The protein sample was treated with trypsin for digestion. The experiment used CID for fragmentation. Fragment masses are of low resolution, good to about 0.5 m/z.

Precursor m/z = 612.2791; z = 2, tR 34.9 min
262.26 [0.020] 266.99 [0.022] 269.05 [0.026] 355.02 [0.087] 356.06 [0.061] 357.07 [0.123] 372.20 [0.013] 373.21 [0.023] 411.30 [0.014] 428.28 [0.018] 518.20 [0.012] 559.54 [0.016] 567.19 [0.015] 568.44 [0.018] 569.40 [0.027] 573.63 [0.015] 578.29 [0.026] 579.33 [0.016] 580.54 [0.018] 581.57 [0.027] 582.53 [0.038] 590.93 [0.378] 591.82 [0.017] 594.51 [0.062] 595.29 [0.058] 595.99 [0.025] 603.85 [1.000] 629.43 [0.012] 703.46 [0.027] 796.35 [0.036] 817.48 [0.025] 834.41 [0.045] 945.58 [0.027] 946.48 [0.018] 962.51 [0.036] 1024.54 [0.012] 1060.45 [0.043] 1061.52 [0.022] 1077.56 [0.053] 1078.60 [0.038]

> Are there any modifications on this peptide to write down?
Yes. Modification list: carbamylation on the N-terminus.

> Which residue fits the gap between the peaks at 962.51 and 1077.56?
The two peaks differ by 115.05; this matches aspartate (D), residue mass 115.03.

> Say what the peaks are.
- 262.26: y(2)
- 578.29: y(5)
- 355.02: y(6) 2+
- 796.35: y(7)
- 428.28: b(3)
- 703.46: b(6)
- 834.41: b(7)
- 962.51: b(8)
- 1077.56: b(9)
- 373.21: y(3)-NH3
- 411.30: b(3)-NH3
- 817.48: b(7)-NH3
- 945.58: b(8)-NH3
- 1060.45: b(9)-NH3
- 946.48: b(8)-NH3 iso1
- 1061.52: b(9)-NH3 iso1
- 1078.60: b(9) iso1

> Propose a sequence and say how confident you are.
- [+43.0058]-RVESMGMQDK	strong, 85%

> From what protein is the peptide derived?
Transcription termination/antitermination protein NusG (nusG, Q06795), residues 25 to 34.

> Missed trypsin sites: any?
Missed cleavages: 1; C-terminal to R1.

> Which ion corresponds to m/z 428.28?
The peak at m/z 428.28 comes from b(3), that is, the first 3 residues (RVE), charge 1+.